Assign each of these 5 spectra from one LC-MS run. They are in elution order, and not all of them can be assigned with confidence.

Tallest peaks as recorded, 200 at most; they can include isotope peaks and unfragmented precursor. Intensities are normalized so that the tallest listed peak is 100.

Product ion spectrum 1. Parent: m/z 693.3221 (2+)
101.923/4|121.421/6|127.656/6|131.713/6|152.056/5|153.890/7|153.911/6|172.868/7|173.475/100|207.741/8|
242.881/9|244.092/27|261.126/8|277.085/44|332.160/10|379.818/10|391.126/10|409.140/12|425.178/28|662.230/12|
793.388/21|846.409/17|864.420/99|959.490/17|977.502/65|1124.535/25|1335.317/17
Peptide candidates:
- GEHTPSALAIM[Oxidation]EN (confidence 0.85)
- GEHTSPALAIM[Oxidation]EN (confidence 0.05)
Modifications: oxidation on M11
Formula: C57H92N16O22S
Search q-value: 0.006
Species: Homo sapiens
Ions assigned (top candidate): 244.092 = y2-H2O, 261.126 = internal-IM[Oxidation], 277.085 = internal-M[Oxidation]E, 391.126 = y3-H2O, 409.140 = y3, 425.178 = b4, 793.388 = b8, 846.409 = b9-H2O, 864.420 = b9, 959.490 = b10-H2O, 977.502 = b10, 1124.535 = b11

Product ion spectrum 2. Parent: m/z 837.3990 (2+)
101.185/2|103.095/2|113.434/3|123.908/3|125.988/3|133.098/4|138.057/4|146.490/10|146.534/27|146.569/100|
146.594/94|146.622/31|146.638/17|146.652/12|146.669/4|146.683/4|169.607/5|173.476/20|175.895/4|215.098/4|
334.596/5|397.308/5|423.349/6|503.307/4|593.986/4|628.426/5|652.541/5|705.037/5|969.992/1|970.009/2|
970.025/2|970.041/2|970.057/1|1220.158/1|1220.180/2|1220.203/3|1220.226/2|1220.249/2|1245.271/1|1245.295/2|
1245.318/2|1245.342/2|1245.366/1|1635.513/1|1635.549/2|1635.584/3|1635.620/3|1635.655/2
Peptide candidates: no peptide assigned

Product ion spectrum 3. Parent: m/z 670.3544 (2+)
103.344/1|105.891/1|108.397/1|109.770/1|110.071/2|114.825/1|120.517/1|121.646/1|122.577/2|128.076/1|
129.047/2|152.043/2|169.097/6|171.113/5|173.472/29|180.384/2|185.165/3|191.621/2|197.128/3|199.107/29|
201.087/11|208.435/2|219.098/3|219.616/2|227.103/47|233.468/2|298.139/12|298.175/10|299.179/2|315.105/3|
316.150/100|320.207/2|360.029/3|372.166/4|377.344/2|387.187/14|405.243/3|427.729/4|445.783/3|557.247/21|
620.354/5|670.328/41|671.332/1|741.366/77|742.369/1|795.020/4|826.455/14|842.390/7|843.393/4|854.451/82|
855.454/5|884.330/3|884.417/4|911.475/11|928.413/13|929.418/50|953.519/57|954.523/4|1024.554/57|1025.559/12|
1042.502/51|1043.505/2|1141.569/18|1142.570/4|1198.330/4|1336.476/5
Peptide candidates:
- AYHGQIAIVAPEA (confidence 0.99)
Modifications: none
Formula: C61H94N16O18
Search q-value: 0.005
Species: Homo sapiens
Ions assigned: 110.071 = Imm-H, 169.097 = internal-AP, 171.113 = internal-VA, 199.107 = internal-PE-CO, 201.087 = y2-H2O, 219.098 = y2, 227.103 = internal-PE, 298.139 = y3-H2O, 316.150 = y3, 372.166 = b3, 387.187 = y4, 427.729 = b8 2+, 557.247 = b5, 741.366 = b7, 742.369 = b7 iso1, 826.455 = a8, 854.451 = b8, 855.454 = b8 iso1, 953.519 = b9, 954.523 = b9 iso1, 1024.554 = b10, 1025.559 = b10 iso1

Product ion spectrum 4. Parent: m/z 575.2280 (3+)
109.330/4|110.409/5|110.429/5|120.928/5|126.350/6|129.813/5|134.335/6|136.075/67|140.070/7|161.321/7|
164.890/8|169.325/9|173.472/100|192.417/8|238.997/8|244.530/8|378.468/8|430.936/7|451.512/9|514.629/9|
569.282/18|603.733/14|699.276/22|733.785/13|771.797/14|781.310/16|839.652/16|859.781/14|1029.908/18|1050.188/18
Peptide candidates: unknown

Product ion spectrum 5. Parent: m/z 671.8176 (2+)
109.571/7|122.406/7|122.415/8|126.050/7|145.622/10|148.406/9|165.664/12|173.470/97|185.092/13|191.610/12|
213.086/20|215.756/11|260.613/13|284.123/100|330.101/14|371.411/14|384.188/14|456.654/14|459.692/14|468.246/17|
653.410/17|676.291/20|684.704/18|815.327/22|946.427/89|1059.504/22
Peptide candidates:
- DPALAAQYEHDL (confidence 0.98)
Modifications: none
Formula: C59H87N15O21
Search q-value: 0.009
Species: Homo sapiens
Ions assigned: 185.092 = a2, 213.086 = b2, 284.123 = b3, 384.188 = y3, 468.246 = b5, 676.291 = y5, 946.427 = y8, 1059.504 = y9

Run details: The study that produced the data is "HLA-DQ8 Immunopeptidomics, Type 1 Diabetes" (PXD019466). Taxonomy: Homo sapiens. No enzymatic digestion preceded the measurement of these peptides. MS used: Orbitrap Fusion.